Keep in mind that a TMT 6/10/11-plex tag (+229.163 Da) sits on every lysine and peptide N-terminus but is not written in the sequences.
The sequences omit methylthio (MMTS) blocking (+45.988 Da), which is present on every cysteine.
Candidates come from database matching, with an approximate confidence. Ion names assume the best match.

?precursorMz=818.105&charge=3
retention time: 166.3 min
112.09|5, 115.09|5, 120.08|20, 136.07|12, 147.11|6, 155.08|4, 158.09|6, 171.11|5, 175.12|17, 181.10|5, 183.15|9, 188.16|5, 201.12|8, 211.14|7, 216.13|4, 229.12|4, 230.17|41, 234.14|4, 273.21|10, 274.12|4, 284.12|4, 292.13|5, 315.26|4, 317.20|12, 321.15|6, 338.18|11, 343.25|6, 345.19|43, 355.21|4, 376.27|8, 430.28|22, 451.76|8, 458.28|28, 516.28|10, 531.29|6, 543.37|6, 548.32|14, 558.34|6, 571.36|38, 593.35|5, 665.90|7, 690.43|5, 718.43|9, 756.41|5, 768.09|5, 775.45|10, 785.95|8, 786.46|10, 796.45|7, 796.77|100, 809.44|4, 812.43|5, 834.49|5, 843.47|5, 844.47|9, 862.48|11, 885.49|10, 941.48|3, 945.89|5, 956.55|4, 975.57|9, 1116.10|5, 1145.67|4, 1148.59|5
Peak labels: 175.12 (y1 +R), 338.18 (y2 +Y), 548.32 (y4 +PI), 451.76 (y7^2+ +PTR), 516.28 (y8^2+ +E), 941.48 (y16^2+), 345.19 (b1 +D), 458.28 (b2 +L), 571.36 (b3 +L), 718.43 (b4 +F), 775.45 (b5 +G), 862.48 (b6 +S), 975.57 (b7 +I), 1145.67 (b9 +VA), 158.09 (y1-17), 321.15 (y2-17), 531.29 (y4-17), 885.49 (y7-17), 844.47 (b6-18), 317.20 (a1), 430.28 (a2), 543.37 (a3), 690.43 (a4), 834.49 (a6), 796.77 (prec-64^3+), 812.43 (prec-17^3+), 171.11 (internal-VA), 183.15 (internal-PI-28), 201.12 (internal-SI), 211.14 (internal-PI), 274.12 (internal-FGS-18), 292.13 (internal-FGS), 355.21 (internal-PTR), 112.09 (imm R-17), 120.08 (imm F), 136.07 (imm Y), 230.17 (cleaved tag)
Call: DLLFGSIVAM[+15.9949]EEPTRPIYR (secure)
Molecular formula: C108[13C]4H179N26[15N]O32S
Monoisotopic mass: 2451.3035 Da
Matched intensity: 78%
Bonds covered: 13 of 18
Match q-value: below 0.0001
Observed mass: 2451.293 Da
Residues whose order the peaks leave open: V8-A9, M10-E11, P13-R15, P16-I17

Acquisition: Species in the dataset: Mus musculus and Rattus norvegicus. Cleaved with trypsin. Analysis was carried out on Q Exactive HF.